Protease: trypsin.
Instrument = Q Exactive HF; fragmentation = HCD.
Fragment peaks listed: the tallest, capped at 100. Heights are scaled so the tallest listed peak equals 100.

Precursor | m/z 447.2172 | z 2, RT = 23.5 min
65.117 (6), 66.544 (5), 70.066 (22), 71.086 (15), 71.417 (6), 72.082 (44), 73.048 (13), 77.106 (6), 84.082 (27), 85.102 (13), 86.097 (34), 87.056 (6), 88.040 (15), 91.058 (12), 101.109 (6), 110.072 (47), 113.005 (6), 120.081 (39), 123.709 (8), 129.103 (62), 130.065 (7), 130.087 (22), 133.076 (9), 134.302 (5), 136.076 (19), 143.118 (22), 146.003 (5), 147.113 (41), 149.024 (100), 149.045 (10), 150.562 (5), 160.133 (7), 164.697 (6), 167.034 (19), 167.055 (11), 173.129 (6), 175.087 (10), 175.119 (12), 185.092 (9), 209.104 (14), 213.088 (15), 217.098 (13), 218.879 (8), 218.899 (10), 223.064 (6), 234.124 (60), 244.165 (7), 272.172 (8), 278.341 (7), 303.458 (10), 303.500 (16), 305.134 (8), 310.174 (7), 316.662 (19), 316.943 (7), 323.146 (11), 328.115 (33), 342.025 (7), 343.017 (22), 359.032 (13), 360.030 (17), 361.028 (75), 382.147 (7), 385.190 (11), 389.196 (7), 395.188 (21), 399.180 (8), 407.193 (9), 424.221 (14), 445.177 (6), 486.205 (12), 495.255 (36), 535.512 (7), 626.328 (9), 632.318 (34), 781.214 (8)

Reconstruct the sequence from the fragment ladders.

The neutral mass of the precursor (m/z 447.2172, 2+) is 892.420 Da.

y series | from C-terminus | start H2O + H+ (19.018):
y1 147.113: +128.095 = K
y2 310.174: +163.061 = Y
y3 424.221: +114.047 = N
y4 495.255: +71.034 = A
y5 632.318: +137.063 = H
End of the y ladder to MH+: 261.11 = a gap consistent with F + N

These singly charged ions give only part of the sequence: <gap 261.11>HANYK.

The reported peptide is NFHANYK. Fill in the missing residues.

NF accounts for the 261.11 gap (calc. 261.111).
Whole peptide: calculated 892.419 Da, measured 892.420.

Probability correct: 0.99
Peak assignments:
mz,ion
84.082,K-NH3 immonium
87.056,a1
101.109,K immonium
110.072,H immonium
120.081,F immonium
129.103,y1-H2O
130.087,y1-NH3
136.076,Y immonium
147.113,y1
234.124,a2
310.174,y2
316.662,y5(2+)
323.146,internal-HAN
382.147,b3-NH3
399.180,b3
407.193,y3-NH3
424.221,y3
495.255,y4
632.318,y5